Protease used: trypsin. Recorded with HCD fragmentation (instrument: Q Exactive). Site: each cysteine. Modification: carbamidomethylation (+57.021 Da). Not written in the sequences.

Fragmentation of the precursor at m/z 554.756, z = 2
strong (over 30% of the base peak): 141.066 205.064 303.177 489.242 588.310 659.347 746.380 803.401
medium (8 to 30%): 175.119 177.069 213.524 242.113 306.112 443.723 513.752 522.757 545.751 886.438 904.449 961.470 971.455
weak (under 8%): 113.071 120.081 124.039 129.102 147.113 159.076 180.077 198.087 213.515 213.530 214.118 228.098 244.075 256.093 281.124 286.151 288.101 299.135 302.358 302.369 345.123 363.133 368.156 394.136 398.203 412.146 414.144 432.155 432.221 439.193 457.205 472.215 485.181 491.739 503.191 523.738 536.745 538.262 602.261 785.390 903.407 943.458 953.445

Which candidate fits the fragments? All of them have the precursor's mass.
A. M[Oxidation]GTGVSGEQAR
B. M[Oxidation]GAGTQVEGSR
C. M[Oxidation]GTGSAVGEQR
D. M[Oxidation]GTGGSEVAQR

Candidate C: M[Oxidation]GTGSAVGEQR. Matched b and y ions by option: 8 for A, 4 for B, 13 for C and 9 for D.

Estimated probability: 99%
Matched peaks:
b2-CH4SO	141.066
internal GT	159.076
y1	175.119
a2	177.069
b2	205.064
b3-CH4SO	242.113
y2-NH3	286.151
b3-H2O	288.101
b4-CH4SO	299.135
y2	303.177
b3	306.112
b4-H2O	345.123
b4	363.133
b5-H2O	432.155
y3	432.221
y9-H2O^2	443.723
b6-CH4SO	457.205
y4-NH3	472.215
y4	489.242
b6-H2O	503.191
prec-CH4SO^2	522.757
prec-H2O^2	545.751
y5	588.310
b7-H2O	602.261
y6	659.347
y7	746.380
y8-H2O	785.390
y8	803.401
y9-H2O	886.438
y9	904.449
y10-H2O	943.458
y10	961.470